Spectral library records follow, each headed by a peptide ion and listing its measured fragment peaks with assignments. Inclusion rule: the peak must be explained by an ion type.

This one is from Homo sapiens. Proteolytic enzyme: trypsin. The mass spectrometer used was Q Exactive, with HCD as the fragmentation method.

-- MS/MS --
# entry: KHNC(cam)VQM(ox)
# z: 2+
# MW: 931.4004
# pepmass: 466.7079
m/z (Th)|RelativeIntensity|label
101.071|12.0|imm(Q)
102.055|9.5|y1-CH4SO+
110.071|47.5|imm(H)
133.043|2.7|imm(C(cam))
166.053|100.0|y1+
230.114|2.4|y2-CH4SO+
249.134|5.0|b2-NH3+
266.161|24.2|b2+
276.102|35.4|y2-H2O+
277.085|50.1|y2-NH3+
294.112|19.9|y2+
320.155|2.6|b5++
362.192|7.2|b3-H2O+
374.149|8.8|internal-NC(cam)V
375.672|2.9|b6-NH3++
380.201|9.3|b3+
384.186|5.2|b6++
412.141|5.1|internal-HNC(cam)
434.707|6.4|parent-CH4SO++
458.193|7.3|parent-NH3++
502.209|2.5|internal-NC(cam)VQ
511.208|8.1|internal-HNC(cam)V
523.208|5.0|b4-NH3+
540.232|7.2|b4+
611.305|8.9|a5+
622.277|8.2|b5-NH3+
639.303|20.4|b5+
750.333|5.9|b6-NH3+
767.363|16.4|b6+
Certainty: very strong, 98%

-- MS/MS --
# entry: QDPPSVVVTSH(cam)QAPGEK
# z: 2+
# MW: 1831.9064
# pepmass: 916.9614
m/z (Th)|RelativeIntensity|label
101.071|12.1|a1+
110.071|4.2|imm(H)
129.102|11.8|y1-H2O+
130.086|3.2|y1-NH3+
147.112|9.9|y1+
155.082|3.9|internal-PG
185.092|2.2|internal-PS
187.071|2.3|internal-GE
195.113|3.1|internal-PP
216.098|8.5|a2+
226.082|9.3|b2-H2O+
227.066|3.1|b2-NH3+
244.093|17.6|b2+
258.146|3.1|y2-H2O+
264.133|2.5|internal-PPS-H2O
282.144|7.7|internal-PPS
284.126|3.5|internal-PGE
324.120|12.9|b3-NH3+
333.180|2.6|y3+
341.145|10.0|b3+
381.213|10.8|internal-PPSV
430.230|69.1|y4+
480.282|11.3|internal-PPSVV
501.267|10.5|y5+
508.207|2.5|b5-NH3+
579.350|3.3|internal-PPSVVV
624.296|3.3|b6+
629.327|7.7|y6+
746.889|8.3|y14++
786.914|3.7|y15-NH3++
795.418|100.0|y15++
823.407|8.0|y7+
907.949|11.5|parent-H2O++
908.448|16.5|parent-NH3++
910.433|7.3|y8+
1011.480|14.1|y9+
1110.556|24.1|y10+
1209.628|16.5|y11+
1395.700|8.2|y13+
1492.748|8.7|y14+
1589.800|7.7|y15+
Certainty: strong, 90%